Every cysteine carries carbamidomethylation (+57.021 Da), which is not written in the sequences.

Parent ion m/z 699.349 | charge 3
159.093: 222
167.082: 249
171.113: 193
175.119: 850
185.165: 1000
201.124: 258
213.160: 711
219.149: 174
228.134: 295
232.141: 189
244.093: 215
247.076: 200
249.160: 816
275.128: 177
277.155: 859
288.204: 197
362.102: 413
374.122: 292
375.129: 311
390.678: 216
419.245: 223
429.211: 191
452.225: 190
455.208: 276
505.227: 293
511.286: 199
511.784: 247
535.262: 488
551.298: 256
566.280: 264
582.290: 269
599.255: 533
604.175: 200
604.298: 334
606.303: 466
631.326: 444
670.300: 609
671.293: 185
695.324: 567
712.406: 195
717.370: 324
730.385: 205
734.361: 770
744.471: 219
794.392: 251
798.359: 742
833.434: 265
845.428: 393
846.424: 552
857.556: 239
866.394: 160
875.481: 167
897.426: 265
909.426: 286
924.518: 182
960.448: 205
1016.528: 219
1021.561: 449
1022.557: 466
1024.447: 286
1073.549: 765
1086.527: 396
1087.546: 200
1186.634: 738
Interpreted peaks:
  175.119 y1
  232.141 y2
  670.300 y6
  798.359 y7
  897.426 y8
  201.124 b2
  429.211 b5
  712.406 b8
  1086.527 b11
  535.262 y5-CH4SO
  606.303 y6-CH4SO
  734.361 y7-CH4SO
  833.434 y8-CH4SO
  582.290 b7-NH3
Best hit: ISGGNLGIMQDLVQAGYM(ox)GR (0.99)
Mods: oxidation on M18
Calculated mass: 2095.0190 Da
Neutral mass: 2095.025 Da
Likely interfering peptide: LVLGGLEIVGDDAK/2 at m/z 699.90, with b2 213.160, y5 505.227, y6 604.298, y8 846.424, y10 1016.528, y11 1073.549, y12 1186.634

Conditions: Sample: Bombyx mori. The sample: material: whole animal; time: pupa, day 3 post-pupation; stage: pupa. Digestion of the proteins employed trypsin. Peptides were fragmented with HCD and the spectra were recorded on Orbitrap Exploris 480.